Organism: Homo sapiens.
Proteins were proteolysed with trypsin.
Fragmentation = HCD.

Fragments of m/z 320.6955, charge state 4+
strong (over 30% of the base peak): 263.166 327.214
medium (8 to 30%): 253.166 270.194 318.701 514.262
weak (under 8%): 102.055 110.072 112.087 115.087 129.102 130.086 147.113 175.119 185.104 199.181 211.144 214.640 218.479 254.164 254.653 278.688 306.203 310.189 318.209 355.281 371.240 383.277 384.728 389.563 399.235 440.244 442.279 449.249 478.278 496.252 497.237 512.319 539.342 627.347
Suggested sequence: IRIEDPPRRK
Estimated confidence: very strong
Chemical formula: C55H98N20O15
Cleavages seen: 7 of 9
Protein: Actin-related protein 2 (ACTR2, P61160)
Organism: Homo sapiens
What each peak is:
102.055 → E immonium
112.087 → R-NH3 immonium
129.102 → y1-H2O
130.086 → y1-NH3
147.113 → y1
218.479 → y5+++
253.166 → b2-NH3
254.164 → internal-PR
270.194 → b2
278.688 → y4++
318.701 → y5-NH3++
327.214 → y5++
355.281 → a3
383.277 → b3
384.728 → y6++
389.563 → y9+++
399.235 → internal-RIE
440.244 → y7-H2O++
449.249 → y7++
512.319 → b4
514.262 → internal-RIED
539.342 → y4-NH3
627.347 → b5